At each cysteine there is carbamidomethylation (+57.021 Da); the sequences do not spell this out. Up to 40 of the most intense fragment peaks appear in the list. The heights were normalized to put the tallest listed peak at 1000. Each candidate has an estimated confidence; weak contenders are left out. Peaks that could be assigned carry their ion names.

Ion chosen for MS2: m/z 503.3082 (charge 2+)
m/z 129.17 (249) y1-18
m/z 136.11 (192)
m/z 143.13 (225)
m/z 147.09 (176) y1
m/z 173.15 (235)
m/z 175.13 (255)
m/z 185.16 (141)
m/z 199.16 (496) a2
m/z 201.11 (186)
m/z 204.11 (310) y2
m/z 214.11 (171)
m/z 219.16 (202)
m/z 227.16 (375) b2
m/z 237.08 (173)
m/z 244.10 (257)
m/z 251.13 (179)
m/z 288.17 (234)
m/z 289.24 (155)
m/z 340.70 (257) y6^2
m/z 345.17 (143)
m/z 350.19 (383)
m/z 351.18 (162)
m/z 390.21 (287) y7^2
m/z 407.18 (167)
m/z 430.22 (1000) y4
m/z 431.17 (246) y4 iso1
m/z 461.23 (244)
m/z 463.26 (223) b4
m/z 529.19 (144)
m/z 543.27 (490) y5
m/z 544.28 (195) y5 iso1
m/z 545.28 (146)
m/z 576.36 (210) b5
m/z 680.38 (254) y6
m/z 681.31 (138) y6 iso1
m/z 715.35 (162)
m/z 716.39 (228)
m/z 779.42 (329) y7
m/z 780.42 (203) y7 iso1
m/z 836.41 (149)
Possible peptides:
1. LIVHLPEGK 99%
Elemental formula: C47H80N12O12
Theoretical neutral mass: 1004.6019 Da
Explained intensity: 55%
Protein match: DegT/DnrJ/EryC1/StrS aminotransferase (Tery_4955, Q10V55)
Location: 296-304
Protein's organism: Trichodesmium erythraeum
Stretches of unproven order: P6-E7

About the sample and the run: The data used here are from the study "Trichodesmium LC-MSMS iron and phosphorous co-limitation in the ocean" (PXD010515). The sample was prepared from Trichodesmium erythraeum IMS101. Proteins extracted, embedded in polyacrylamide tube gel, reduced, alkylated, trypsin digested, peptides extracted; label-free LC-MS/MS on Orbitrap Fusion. Experimental condition: strain: IMS101. Proteins were subjected to digestion with trypsin. Mass spectrometer used: Orbitrap Fusion. The fragment scans are low resolution (about ±0.5 m/z).